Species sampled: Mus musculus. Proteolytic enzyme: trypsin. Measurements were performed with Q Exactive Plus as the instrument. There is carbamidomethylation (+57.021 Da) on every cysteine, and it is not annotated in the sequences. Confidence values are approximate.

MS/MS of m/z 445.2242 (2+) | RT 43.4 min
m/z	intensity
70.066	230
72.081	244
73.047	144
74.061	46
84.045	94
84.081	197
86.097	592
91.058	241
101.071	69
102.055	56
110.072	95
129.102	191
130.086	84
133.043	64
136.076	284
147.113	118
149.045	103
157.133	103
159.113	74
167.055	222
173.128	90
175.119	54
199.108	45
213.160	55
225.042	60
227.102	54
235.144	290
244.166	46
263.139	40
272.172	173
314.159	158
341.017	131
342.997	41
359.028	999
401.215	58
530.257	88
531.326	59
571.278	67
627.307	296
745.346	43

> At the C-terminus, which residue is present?
Arginine (R).

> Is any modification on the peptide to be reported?
No reportable modification.

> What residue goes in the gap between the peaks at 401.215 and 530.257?
Gap 129.042: glutamate (E), residue mass 129.043.

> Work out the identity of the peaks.
m/z 175.119: y1
m/z 272.172: y2
m/z 401.215: y3
m/z 530.257: y4
m/z 627.307: y5
m/z 314.159: y5(2+)
m/z 263.139: b2
m/z 235.144: a2
m/z 70.066: imm P
m/z 72.081: imm V
m/z 84.045: imm E-H2O
m/z 102.055: imm E
m/z 136.076: imm Y

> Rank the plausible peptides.
- YVPEEPR: 0.95

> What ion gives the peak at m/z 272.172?
It is y2 at m/z 272.172: the last 2 residues (PR), charge 1+.

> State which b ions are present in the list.
b2.

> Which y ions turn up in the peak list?
y1, y2, y3, y4 and y5.